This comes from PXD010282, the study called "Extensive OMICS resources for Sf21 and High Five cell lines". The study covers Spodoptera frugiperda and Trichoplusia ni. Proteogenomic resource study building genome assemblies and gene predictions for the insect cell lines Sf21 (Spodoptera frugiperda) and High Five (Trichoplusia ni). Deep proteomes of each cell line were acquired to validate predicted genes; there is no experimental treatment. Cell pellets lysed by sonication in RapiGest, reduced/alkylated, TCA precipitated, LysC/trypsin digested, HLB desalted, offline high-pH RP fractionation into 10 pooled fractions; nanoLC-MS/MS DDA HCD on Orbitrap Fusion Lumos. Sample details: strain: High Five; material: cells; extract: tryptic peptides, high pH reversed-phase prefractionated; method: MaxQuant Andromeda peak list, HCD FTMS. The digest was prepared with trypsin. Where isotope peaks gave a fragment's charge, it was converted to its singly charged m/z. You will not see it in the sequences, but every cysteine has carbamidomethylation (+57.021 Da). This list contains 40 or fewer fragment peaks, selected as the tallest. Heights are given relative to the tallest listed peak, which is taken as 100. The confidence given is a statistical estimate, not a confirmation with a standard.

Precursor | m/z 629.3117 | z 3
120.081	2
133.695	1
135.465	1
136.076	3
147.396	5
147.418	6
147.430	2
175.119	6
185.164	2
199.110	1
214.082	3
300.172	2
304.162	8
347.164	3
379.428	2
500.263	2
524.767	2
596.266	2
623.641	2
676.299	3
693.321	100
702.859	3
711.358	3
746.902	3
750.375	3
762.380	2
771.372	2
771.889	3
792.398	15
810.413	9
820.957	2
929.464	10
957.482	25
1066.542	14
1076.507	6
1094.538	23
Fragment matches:
m/z 175.119: y1+
m/z 304.162: y2+
m/z 596.266: y4+
m/z 693.321: y5+
m/z 347.164: y5++
m/z 792.398: y6+
m/z 929.464: y7+
m/z 1076.507: y8+
m/z 702.859: y11++
m/z 771.372: y12++
m/z 810.413: b8+
m/z 957.482: b9+
m/z 1094.538: b10+
m/z 676.299: y5-NH3+
m/z 762.380: y12-H2O++
m/z 214.082: b3-H2O+
m/z 1066.542: a10+
m/z 623.641: precursor-NH3+++
m/z 120.081: immonium F
m/z 136.076: immonium Y
Leading candidate: GSSLHTQVFHVPYEER, 0.99
Elemental formula: C84H124N24O26
Monoisotopic mass: 1884.9119 Da
Mass error: +0.7 ppm
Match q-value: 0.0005